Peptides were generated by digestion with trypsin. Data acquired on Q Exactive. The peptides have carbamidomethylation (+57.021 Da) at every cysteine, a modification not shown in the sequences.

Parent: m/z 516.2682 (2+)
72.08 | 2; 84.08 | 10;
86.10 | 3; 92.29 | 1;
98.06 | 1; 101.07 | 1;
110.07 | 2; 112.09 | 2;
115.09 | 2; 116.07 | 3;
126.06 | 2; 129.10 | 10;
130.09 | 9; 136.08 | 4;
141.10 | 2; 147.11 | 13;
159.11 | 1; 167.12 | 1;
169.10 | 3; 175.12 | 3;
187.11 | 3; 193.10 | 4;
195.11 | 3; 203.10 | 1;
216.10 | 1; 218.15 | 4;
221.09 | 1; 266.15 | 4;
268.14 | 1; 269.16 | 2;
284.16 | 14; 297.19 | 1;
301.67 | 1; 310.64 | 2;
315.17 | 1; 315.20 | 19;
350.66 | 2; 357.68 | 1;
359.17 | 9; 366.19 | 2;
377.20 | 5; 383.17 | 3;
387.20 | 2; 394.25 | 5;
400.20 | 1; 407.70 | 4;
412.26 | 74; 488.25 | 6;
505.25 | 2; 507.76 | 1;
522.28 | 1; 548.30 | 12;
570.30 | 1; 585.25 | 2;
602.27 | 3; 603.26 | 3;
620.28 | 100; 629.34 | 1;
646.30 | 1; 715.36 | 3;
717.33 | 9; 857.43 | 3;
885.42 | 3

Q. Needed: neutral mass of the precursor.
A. 1030.522 Da, the result of (m/z minus 1.00728) times 2.

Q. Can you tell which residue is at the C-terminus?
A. Lysine (K)

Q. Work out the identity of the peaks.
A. 147.11: y1+ +K, 218.15: y2+ +A, 315.20: y3+ +P, 412.26: y4+ +P, 221.09: b2+ +GY, 377.20: b3+ +R, 505.25: b4+ +Q, 620.28: b5+ +D, 310.64: b5++, 717.33: b6+ +P, 359.17: b6++, 407.70: b7++ +P, 885.42: b8+ +A, 129.10: y1-H2O+, 130.09: y1-NH3+, 297.19: y3-H2O+, 394.25: y4-H2O+, 602.27: b5-H2O+, 603.26: b5-NH3+, 350.66: b6-NH3++, 193.10: a2+, 857.43: a8+, 507.76: precursor-NH3++, 141.10: internal-PA-CO, 167.12: internal-PP-CO, 169.10: internal-PA, 195.11: internal-PP, 266.15: internal-PPA, 400.20: internal-RQD, 84.08: K-NH3 immonium, 101.07: Q immonium, 112.09: R-NH3 immonium, 136.08: Y immonium

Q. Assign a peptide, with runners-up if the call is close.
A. GYRQDPPAK
Certainty: near certain